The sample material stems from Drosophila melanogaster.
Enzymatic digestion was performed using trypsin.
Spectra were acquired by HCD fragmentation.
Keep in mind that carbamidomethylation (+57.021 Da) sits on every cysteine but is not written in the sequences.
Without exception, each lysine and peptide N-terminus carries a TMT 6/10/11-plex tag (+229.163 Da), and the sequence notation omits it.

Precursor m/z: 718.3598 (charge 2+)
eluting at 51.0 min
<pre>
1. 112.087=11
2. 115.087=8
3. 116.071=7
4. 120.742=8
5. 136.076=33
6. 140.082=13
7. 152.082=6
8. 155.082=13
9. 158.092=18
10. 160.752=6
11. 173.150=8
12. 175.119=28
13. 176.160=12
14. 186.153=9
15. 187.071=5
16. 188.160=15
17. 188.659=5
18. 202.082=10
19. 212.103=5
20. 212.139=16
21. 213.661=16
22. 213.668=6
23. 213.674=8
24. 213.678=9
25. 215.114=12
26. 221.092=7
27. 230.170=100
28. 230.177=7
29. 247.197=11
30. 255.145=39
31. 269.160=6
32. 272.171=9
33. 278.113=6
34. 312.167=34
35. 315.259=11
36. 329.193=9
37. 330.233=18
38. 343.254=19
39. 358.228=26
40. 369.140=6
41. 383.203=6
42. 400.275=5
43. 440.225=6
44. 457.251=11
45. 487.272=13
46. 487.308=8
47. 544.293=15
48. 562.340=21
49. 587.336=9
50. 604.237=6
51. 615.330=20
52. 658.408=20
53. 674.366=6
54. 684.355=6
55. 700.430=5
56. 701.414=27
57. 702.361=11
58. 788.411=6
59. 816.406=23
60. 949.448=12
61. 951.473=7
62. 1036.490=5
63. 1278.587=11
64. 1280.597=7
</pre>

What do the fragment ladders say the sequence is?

Given a precursor m/z of 718.3598 and a charge of 2+, the neutral mass equals 1434.705 Da.

y ladder, starting at 19.018 for water plus a proton, read from the C-terminus:
y1 175.119: +156.101 = R
y2 272.171: +97.052 = P
y3 329.193: +57.022 = G
y 457.251: +128.058 = a gap that could be Q, or A + G
y 949.448: +492.197 = a stretch that the mass alone does not identify
Last y -> MH+ (whole peptide): 486.26 = a gap that could be A + W, or C(+57.02) + P, or E + Q, after taking off the terminal +229.16

Start at 1.007 (a proton) and follow the b series from the N-terminus:
b1 358.228: +357.221 = Q with the terminal +229.16
b2 487.272: +129.044 = E
b3 544.293: +57.021 = G
b4 615.330: +71.037 = A
b5 702.361: +87.031 = S
b6 816.406: +114.045 = N
b8 1036.490: +220.084 = a gap that could be G + Y

b 816.406 plus y 457.251 differs from the neutral mass plus two protons by 163.06 = Y
b 1036.490 plus y 457.251 differs from the neutral mass plus two protons by 57.02 = G
b 1036.490 plus y 329.193 differs from the neutral mass plus two protons by 71.04 = A

Match = QEGASNYGAGPR, mass (calc.) = 1434.705 Da.

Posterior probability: 0.99
Assigned peaks:
112.09: immonium R-NH3
136.08: immonium Y
158.09: y(1)-NH3
175.12: y(1)
230.17: whole tag
255.15: y(2)-NH3
272.17: y(2)
312.17: y(3)-NH3
329.19: y(3)
330.23: a(1)
358.23: b(1)
383.20: y(4)-NH3
440.23: y(5)-NH3
457.25: y(5)
487.27: b(2)
544.29: b(3)
587.34: a(4)
615.33: b(4)
674.37: a(5)
684.36: b(5)-H2O
702.36: b(5)
788.41: a(6)
816.41: b(6)
949.45: y(10)
1036.49: b(8)